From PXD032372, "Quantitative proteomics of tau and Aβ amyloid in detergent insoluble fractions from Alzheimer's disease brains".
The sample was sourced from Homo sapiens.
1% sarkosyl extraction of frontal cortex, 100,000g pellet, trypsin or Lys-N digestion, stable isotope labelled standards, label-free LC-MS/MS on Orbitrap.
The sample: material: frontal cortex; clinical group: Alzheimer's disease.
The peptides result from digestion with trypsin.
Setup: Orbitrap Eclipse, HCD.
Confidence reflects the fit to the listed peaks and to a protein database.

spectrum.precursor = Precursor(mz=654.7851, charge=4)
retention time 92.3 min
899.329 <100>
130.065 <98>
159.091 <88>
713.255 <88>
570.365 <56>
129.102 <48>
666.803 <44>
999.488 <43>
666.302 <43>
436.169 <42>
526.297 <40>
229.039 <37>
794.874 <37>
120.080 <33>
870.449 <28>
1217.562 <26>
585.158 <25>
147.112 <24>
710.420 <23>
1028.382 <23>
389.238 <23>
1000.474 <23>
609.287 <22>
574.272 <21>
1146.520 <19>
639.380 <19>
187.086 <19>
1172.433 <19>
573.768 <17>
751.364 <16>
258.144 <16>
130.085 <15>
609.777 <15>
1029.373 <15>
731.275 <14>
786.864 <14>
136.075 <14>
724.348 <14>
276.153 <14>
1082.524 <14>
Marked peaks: 147.112 -> y1 +K, 276.153 -> y2 +E, 389.238 -> y3 +L, 526.297 -> y4 +H, 639.380 -> y5 +L, 710.420 -> y6 +A, 870.449 -> y7 +C[+57.0215], 999.488 -> y8 +E, 1146.520 -> y9 +M[+15.9949], 573.768 -> y9++, 1217.562 -> y10 +A, 609.287 -> y10++, 666.302 -> y11++ +N, 751.364 -> y13++ +GL, 794.874 -> y14++ +S, 713.255 -> b6, 899.329 -> b7 +W, 1028.382 -> b8 +E, 1172.433 -> b10 +SG, 129.102 -> y1-H2O, 130.085 -> y1-NH3, 258.144 -> y2-H2O, 1082.524 -> y9-CH4SO, 585.158 -> int PDC[+57.0215]D[-18.0106]D, 159.091 -> W immonium, 574.272 -> y9++ isotope, 666.803 -> y11++ isotope
Ranking:
  KPDC[+57.0215]D[-18.0106]DWESGLNAM[+15.9949]EC[+57.0215]ALHLEK (less likely)
  KPD[-18.0106]C[+57.0215]DDWESGLNAM[+15.9949]EC[+57.0215]ALHLEK (less likely)
  KPDC[+57.0215]DD[-18.0106]WESGLNAM[+15.9949]EC[+57.0215]ALHLEK (less likely)
Source protein: Ferritin heavy chain (FTH1, P02794) | Organism: Homo sapiens | Observed mass: 2615.111 Da